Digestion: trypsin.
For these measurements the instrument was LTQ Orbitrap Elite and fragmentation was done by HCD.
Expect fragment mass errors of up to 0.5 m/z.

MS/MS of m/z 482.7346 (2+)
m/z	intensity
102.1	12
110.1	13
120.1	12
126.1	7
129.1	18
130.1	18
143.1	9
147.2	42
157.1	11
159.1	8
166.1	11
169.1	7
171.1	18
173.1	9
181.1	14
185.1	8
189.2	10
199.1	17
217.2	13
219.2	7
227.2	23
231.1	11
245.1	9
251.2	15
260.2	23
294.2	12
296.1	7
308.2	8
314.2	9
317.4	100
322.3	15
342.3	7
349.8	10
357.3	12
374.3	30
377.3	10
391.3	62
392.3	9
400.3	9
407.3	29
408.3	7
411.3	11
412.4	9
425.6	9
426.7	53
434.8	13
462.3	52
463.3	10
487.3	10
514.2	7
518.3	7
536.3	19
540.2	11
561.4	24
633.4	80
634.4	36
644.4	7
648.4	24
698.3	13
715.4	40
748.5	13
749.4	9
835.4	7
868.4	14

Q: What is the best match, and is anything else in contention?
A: ESDPEFLK [almost certain, 99%]

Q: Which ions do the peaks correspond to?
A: a1 at 102.1 | F immonium at 120.1 | y1-H2O at 129.1 | y1 at 147.2 | a2 at 189.2 | b2-H2O at 199.1 | b2 at 217.2 | y2 at 260.2 | b3-H2O at 314.2 | y5++ at 317.4 | y3 at 407.3 | y3 iso1 at 408.3 | b4-H2O at 411.3 | y4-H2O at 518.3 | y4 at 536.3 | b5-H2O at 540.2 | y5 at 633.4 | y5 iso1 at 634.4 | y6 at 748.5 | y7 at 835.4

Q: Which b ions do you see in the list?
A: b2.